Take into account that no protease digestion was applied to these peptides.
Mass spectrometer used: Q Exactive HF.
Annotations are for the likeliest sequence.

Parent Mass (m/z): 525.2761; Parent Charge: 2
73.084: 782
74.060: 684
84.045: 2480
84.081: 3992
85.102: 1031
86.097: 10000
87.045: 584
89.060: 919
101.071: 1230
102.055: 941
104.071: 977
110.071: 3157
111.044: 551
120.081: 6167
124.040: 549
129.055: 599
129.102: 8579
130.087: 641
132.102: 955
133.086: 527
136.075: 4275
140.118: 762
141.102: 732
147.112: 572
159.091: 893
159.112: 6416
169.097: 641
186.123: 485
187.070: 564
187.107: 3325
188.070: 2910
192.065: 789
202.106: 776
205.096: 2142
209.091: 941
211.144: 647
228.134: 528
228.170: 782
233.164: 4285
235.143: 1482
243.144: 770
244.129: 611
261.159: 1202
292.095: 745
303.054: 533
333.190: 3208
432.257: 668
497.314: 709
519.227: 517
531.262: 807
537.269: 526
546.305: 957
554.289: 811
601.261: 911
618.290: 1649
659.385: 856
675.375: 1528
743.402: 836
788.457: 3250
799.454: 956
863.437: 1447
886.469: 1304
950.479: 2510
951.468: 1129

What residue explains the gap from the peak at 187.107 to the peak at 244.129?
They sit 57.022 apart, and that matches glycine (G) (residue mass 57.021).

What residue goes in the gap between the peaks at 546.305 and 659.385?
Observed difference: 113.080. Matching residue: leucine or isoleucine (L/I). Residue mass: 113.084.

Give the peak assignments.
205.096	y1 +W
333.190	y2 +K
432.257	y3 +V
546.305	y4 +N
659.385	y5 +L
863.437	y7 +GM[+15.9949]
950.479	y8 +S
187.107	b2 +VS
244.129	b3 +G
618.290	b6 +M[+15.9949]LN
169.097	b2-H2O
554.289	b6-CH4SO
601.261	b6-NH3
159.112	a2
292.095	int. SGM[+15.9949]
84.081	imm(K-NH3)
86.097	imm(L/I)
159.091	imm(W)

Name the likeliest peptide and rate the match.
VSGM[+15.9949]LNVKW
Confidence in the match: firm
Not ruled out: none

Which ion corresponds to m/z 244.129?
m/z 244.129: b3, the first 3 residues (VSG), charge 1+.

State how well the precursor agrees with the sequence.
The calculated value is m/z 525.2761, and the resulting error is +0.1 ppm.